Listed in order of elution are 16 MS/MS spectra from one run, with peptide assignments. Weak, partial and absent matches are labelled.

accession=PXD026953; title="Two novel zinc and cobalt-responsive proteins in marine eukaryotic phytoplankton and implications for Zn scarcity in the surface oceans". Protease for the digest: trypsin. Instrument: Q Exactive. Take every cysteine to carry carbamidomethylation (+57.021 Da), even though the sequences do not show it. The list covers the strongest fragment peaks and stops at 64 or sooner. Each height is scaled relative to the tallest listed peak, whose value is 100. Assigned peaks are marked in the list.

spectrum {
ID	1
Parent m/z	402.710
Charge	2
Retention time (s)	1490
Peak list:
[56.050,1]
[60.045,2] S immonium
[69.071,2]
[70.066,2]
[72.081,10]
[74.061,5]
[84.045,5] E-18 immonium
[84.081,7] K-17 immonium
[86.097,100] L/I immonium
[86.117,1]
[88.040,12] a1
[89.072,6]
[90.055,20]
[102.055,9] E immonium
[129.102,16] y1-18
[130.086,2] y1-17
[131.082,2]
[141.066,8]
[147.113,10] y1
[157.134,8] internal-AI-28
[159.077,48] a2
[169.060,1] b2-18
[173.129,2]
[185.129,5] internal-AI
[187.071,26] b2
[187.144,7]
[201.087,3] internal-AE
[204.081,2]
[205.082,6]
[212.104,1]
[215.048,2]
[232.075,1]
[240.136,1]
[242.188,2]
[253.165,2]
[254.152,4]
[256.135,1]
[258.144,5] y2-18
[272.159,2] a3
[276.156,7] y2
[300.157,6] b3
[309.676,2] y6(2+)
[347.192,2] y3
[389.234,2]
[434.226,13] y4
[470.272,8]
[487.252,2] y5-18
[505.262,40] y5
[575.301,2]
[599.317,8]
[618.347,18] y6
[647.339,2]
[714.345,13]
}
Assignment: DAIASAEK
Assignment confidence: high, 99%
Backbone bonds with an ion: 6 of 7; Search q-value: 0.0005; Measured neutral mass: 803.405 Da

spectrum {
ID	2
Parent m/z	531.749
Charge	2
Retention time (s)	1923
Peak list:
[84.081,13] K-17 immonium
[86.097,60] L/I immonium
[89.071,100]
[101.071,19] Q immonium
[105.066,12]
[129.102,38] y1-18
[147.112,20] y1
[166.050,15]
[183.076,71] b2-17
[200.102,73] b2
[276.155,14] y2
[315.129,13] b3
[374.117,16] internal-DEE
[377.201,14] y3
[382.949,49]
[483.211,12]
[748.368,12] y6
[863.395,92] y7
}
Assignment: AQDEELTEK
Assignment confidence: high, 99%
Backbone bonds with an ion: 5 of 8; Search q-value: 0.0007; Measured neutral mass: 1061.483 Da

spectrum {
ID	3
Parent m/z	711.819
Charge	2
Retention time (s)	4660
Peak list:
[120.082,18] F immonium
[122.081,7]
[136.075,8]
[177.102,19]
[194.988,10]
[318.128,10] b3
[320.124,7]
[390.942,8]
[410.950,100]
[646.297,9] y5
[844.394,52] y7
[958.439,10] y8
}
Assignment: TTDFNPTPMNER
Assignment confidence: fairly high, 90%
Backbone bonds with an ion: 4 of 11; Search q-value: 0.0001; Measured neutral mass: 1421.623 Da

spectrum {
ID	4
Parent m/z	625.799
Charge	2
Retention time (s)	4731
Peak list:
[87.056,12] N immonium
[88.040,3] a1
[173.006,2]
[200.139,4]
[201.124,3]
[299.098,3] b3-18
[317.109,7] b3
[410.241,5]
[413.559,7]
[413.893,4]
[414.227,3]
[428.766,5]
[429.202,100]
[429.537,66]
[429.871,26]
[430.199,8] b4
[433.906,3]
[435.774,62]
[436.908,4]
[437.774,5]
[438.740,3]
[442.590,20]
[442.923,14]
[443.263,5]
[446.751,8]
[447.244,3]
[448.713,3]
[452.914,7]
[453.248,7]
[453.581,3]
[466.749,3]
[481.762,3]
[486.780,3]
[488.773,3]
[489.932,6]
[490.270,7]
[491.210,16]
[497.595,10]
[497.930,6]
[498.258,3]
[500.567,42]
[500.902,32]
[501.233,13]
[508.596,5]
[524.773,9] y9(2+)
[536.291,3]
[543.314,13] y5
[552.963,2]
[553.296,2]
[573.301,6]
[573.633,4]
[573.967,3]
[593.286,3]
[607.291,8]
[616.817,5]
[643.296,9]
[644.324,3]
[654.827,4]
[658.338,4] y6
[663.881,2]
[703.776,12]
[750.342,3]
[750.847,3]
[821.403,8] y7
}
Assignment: DSNIYDPAEVK
Assignment confidence: fairly high, 90%
Backbone bonds with an ion: 5 of 10; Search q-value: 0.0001; Measured neutral mass: 1249.583 Da

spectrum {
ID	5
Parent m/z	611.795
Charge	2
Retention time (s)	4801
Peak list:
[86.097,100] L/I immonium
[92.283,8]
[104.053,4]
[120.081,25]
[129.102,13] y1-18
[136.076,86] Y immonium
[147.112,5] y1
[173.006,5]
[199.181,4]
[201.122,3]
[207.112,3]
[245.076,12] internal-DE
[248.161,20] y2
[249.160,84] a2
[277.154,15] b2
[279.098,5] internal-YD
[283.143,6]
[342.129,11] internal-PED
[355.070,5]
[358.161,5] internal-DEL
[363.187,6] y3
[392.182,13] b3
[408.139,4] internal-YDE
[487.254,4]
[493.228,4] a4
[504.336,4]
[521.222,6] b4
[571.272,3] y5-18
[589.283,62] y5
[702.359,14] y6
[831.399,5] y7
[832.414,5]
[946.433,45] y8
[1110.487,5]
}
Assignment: LYDELPEDTK
Assignment confidence: high, 99%
Backbone bonds with an ion: 7 of 9; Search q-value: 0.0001; Measured neutral mass: 1221.575 Da

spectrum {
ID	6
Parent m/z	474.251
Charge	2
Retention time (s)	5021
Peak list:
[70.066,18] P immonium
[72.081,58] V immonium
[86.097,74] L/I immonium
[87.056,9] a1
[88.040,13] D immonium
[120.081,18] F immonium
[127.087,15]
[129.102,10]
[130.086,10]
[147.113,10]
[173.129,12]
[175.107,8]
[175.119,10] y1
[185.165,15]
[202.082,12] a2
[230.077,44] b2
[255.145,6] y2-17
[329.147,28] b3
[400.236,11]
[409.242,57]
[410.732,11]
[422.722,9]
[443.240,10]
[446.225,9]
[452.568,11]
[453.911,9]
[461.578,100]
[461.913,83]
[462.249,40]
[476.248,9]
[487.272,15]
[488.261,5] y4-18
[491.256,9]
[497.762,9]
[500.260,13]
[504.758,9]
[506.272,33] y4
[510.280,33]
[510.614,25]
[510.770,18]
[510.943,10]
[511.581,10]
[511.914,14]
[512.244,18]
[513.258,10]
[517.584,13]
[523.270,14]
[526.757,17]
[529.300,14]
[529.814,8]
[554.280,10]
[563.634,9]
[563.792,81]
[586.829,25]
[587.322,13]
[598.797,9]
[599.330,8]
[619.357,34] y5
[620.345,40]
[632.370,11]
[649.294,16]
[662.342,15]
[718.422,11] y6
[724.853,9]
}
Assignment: NDVIFSPR
Assignment confidence: high, 98%
Backbone bonds with an ion: 4 of 7; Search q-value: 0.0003; Measured neutral mass: 946.487 Da

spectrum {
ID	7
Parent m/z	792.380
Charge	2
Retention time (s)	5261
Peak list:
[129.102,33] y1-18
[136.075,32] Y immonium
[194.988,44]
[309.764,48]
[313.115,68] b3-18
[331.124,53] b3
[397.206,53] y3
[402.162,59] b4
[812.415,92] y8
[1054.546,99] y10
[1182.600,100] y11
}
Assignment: DSQAQELSGTGLSYK
Assignment confidence: fairly high, 90%
Backbone bonds with an ion: 5 of 14; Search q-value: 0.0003; Measured neutral mass: 1582.745 Da

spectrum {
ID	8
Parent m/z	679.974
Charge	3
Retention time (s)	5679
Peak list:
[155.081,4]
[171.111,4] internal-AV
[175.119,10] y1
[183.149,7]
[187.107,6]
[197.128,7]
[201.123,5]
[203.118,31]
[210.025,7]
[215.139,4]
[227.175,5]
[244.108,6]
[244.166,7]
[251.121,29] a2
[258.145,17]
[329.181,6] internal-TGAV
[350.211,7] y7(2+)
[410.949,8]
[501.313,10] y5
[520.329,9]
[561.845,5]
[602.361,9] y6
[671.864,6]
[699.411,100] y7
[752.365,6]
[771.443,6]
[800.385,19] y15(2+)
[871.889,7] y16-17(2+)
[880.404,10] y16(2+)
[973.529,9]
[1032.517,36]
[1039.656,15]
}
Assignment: FMCPCHGSQYAPTGAVVR
Assignment confidence: fairly high, 90%
Backbone bonds with an ion: 6 of 17; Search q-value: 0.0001; Measured neutral mass: 2036.900 Da

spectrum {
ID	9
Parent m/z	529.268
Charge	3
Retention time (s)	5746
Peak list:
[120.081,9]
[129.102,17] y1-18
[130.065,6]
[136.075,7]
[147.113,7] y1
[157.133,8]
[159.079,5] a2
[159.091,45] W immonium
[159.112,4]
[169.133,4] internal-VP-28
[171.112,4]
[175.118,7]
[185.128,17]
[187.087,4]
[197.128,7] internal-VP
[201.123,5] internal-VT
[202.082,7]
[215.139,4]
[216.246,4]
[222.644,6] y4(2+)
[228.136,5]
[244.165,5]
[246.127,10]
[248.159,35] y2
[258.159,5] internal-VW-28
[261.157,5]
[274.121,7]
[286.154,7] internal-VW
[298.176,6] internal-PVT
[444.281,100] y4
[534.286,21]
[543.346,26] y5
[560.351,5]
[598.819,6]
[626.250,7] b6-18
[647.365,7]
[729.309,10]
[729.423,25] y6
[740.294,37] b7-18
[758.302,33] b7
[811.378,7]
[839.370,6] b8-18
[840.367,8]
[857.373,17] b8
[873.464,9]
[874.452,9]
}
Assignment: EGGRDENVWVPVTK
Assignment confidence: fairly high, 90%
Backbone bonds with an ion: 6 of 13; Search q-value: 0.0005; Measured neutral mass: 1584.782 Da

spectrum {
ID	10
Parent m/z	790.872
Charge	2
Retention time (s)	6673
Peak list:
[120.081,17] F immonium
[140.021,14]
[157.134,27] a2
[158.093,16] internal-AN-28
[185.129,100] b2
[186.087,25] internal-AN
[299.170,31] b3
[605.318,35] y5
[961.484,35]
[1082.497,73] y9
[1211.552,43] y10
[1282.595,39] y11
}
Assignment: IANAESNFESELEK
Assignment confidence: fairly high, 90%
Backbone bonds with an ion: 5 of 13; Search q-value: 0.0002; Measured neutral mass: 1579.729 Da

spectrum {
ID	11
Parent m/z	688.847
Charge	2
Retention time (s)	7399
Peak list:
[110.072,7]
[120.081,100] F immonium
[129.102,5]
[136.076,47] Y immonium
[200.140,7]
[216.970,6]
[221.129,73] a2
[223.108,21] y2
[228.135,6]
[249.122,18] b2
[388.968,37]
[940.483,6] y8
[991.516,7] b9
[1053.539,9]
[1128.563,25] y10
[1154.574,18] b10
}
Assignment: TFSTVRPTTYFG
Assignment confidence: fairly high, 90%
Backbone bonds with an ion: 4 of 11; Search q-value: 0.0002; Measured neutral mass: 1375.679 Da

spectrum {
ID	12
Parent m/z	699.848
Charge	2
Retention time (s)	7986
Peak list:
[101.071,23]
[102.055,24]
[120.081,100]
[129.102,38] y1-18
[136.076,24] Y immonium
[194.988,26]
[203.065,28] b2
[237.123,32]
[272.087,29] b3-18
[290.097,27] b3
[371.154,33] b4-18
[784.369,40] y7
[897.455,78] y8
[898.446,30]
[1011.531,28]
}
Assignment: SDSVLLSCIGGYK
Assignment confidence: fairly high, 90%
Backbone bonds with an ion: 4 of 12; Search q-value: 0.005; Measured neutral mass: 1397.681 Da

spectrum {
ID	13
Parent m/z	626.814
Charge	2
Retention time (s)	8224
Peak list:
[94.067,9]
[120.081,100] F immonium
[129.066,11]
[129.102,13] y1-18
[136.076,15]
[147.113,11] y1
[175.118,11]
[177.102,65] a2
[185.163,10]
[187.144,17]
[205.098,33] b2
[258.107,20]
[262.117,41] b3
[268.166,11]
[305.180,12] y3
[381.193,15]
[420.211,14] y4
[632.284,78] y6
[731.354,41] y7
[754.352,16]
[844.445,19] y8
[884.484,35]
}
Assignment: GFGFIVPDDGTK
Assignment confidence: high, 99%
Backbone bonds with an ion: 8 of 11; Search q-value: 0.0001; Measured neutral mass: 1251.613 Da

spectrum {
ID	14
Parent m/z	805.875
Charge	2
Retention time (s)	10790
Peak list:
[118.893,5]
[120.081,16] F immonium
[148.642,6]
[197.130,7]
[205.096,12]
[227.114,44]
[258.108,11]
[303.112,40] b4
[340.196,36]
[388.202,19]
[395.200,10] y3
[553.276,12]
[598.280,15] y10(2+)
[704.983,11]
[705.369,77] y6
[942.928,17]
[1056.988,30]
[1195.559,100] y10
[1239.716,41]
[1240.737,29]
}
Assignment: GGGMLPFMDPNVYGR
Assignment confidence: fairly high, 90%
Backbone bonds with an ion: 4 of 14; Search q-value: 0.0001; Measured neutral mass: 1609.735 Da

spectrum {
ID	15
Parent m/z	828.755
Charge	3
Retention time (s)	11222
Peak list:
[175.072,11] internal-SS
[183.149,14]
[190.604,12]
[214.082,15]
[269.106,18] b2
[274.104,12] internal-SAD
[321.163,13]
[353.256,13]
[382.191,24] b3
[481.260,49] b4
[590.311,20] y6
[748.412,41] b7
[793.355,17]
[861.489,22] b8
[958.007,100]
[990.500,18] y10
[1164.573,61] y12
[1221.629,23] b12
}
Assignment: MHIVPGLISSADVSSADLTSLGGEK
Assignment confidence: fairly high, 90%
Backbone bonds with an ion: 9 of 24; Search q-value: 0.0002; Measured neutral mass: 2483.243 Da

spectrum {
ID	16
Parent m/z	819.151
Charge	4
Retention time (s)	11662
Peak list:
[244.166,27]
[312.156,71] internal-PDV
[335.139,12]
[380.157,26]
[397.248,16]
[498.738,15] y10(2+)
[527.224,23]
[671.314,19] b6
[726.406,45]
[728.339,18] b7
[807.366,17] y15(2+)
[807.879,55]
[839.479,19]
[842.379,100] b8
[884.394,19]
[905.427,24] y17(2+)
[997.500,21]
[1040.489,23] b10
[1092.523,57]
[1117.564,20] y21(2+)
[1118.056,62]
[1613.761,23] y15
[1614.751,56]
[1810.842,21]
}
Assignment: HYADIAGNPTPDVLPVPCFNVINGGEHAGNK
Assignment confidence: low, 60%
Measured neutral mass: 3272.575 Da